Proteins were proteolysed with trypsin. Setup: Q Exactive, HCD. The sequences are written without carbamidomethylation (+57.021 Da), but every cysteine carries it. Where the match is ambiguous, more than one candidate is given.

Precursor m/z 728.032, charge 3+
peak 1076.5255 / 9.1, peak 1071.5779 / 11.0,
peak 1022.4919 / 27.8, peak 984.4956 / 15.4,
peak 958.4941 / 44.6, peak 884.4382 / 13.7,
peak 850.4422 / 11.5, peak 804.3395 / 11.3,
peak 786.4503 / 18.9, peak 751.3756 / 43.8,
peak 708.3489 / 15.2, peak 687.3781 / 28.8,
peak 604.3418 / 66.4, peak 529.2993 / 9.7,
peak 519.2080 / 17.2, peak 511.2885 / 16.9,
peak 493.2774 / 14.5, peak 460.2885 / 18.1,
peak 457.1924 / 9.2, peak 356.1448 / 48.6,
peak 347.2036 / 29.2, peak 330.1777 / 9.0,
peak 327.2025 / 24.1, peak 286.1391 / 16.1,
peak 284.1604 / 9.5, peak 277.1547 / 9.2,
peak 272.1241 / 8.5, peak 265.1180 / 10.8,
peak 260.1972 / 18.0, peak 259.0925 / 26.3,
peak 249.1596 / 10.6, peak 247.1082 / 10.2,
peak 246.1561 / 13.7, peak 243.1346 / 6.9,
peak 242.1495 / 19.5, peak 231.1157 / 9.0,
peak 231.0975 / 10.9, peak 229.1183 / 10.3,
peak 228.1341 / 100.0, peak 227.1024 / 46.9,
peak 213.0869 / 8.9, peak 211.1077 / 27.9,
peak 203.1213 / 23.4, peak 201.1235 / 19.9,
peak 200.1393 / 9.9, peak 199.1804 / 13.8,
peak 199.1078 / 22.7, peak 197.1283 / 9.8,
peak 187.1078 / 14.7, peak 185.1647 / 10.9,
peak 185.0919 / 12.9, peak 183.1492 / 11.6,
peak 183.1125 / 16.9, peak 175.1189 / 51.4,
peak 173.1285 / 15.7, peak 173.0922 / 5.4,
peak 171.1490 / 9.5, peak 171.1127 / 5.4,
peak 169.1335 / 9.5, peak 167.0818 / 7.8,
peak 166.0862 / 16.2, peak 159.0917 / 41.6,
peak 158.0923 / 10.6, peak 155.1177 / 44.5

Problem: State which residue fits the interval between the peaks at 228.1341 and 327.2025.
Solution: The gap is 99.0684, which matches valine (V), residue mass 99.0684.

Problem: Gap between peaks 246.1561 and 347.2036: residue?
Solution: The spacing comes out at 101.0475. That corresponds to threonine (T), residue mass 101.0477.

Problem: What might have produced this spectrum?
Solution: VQVTTPEEYLGDVM(+15.99)GSITAR [very strong, 99%]

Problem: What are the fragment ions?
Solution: 158.0923 y1-NH3 | 175.1189 y1 | 200.1393 a2 | 211.1077 b2-NH3 | 228.1341 b2 | 246.1561 y2 | 272.1241 internal GDV | 286.1391 internal LGD | 327.2025 b3 | 330.1777 y3-NH3 | 347.2036 y3 | 356.1448 internal PEE | 457.1924 internal TPEE | 460.2885 y4 | 511.2885 b5-H2O | 519.2080 internal PEEY | 529.2993 b5 | 604.3418 y6 | 687.3781 y7-CH4SO | 751.3756 y7 | 786.4503 y8-CH4SO | 850.4422 y8 | 884.4382 b8 | 958.4941 y10-CH4SO | 1022.4919 y10 | 1071.5779 y11-CH4SO

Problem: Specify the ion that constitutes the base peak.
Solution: m/z 228.1341 is assigned as b2, that is, the first 2 residues (VQ), charge 1+.

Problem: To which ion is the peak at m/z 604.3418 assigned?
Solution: The ion y6 accounts for m/z 604.3418: the last 6 residues (GSITAR), charge 1+.